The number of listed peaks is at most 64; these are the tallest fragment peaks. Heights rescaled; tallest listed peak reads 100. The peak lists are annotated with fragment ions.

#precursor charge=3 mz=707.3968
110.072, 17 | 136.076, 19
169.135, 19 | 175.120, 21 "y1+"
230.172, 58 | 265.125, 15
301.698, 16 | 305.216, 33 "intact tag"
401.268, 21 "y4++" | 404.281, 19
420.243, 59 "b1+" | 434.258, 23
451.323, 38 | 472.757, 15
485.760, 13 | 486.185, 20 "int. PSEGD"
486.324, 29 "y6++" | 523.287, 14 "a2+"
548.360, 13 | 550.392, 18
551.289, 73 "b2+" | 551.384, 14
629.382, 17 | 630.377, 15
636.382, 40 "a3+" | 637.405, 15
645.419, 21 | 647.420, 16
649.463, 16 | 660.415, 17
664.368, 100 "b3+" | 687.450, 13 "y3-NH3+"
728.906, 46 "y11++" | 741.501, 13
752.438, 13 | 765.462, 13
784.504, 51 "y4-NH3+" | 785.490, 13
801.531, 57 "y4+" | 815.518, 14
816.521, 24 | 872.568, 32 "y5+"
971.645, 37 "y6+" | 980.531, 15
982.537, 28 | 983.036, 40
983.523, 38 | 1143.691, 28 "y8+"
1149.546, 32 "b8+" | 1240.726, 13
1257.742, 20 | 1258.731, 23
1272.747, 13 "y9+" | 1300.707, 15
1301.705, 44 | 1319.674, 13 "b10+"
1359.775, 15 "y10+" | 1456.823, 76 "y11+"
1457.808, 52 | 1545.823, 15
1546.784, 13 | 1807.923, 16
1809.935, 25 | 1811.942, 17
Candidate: [TMTpro]-DMLPSEGDVAPPK[TMTpro]R
P(correct): 0.99
Chemical formula: C80[13C]14H156N20[15N]4O28S; Theoretical neutral mass: 2119.1593 Da; Matched intensity: 48%; Cleavages seen: 10 of 13; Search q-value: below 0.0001; Source protein: Capping protein inhibiting regulator of actin like (Cracdl, E9Q3M9); Taxon: Mus musculus

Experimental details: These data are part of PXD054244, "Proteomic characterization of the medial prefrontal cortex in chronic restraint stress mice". Sample species: Mus musculus. Sample details: material: medial prefrontal cortex. Protease: trypsin. MS used: Orbitrap Fusion Lumos.